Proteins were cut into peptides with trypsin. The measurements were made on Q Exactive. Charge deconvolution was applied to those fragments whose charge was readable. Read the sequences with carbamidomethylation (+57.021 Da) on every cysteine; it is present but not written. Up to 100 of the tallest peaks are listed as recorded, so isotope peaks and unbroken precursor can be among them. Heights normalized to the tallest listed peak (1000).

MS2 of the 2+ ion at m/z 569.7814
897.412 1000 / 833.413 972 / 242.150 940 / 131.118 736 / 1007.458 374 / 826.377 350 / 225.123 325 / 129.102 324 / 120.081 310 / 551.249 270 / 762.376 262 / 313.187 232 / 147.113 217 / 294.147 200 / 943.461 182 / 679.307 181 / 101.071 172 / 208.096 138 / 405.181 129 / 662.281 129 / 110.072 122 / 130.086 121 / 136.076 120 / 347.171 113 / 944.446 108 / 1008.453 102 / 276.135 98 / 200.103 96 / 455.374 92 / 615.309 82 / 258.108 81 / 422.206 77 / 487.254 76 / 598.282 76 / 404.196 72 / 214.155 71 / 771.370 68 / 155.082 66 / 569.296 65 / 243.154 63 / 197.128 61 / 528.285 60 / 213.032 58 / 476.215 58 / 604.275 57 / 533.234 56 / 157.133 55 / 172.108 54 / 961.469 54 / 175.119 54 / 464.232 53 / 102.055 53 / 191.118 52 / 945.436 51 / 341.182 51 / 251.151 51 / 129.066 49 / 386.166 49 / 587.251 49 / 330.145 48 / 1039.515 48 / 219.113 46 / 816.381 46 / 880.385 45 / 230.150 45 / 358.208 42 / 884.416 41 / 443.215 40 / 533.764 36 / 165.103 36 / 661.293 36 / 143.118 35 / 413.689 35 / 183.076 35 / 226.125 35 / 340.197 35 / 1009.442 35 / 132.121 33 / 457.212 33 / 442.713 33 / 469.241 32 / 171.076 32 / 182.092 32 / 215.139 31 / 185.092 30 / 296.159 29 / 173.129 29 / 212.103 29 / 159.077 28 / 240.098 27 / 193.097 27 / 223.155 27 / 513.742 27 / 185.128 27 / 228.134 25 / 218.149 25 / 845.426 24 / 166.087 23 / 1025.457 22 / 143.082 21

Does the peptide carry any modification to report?
Yes. Present: oxidation on M8.

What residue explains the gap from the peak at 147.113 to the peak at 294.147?
Difference 147.034, in line with methionine (M) with oxidation (residue mass 147.035).

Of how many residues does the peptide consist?
9 residues.

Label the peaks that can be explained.
101.071 immonium Q, 102.055 immonium E, 120.081 immonium F, 129.102 y1-H2O, 130.086 y1-NH3, 147.113 y1, 172.108 int(QA-CO), 191.118 int(AF-CO), 200.103 int(QA), 214.155 a2, 219.113 int(AF), 225.123 b2-NH3, 226.125 b2-NH3+i, 230.150 y2-CH4SO, 240.098 int(QE-H2O), 242.150 b2, 243.154 b2+i, 258.108 int(QE), 276.135 y2-H2O, 294.147 y2, 296.159 b3-NH3, 313.187 b3, 347.171 int(QAF), 358.208 y3-CH4SO, 386.166 int(QEQ), 404.196 y3-H2O, 405.181 y3-NH3, 413.689 y6²⁺, 422.206 y3, 476.215 int(AFQE), 487.254 y4-CH4SO, 533.234 y4-H2O, 551.249 y4, 615.309 y5-CH4SO, 661.293 y5-H2O, 662.281 y5-NH3, 679.307 y5, 762.376 y6-CH4SO, 826.377 y6, 833.413 y7-CH4SO, 880.385 y7-NH3, 897.412 y7, 961.469 y8-CH4SO, 1007.458 y8-H2O, 1008.453 y8-H2O+i

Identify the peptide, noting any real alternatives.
{"IQAFQEQM(+15.99)K": "99%"}

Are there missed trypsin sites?
No site was missed.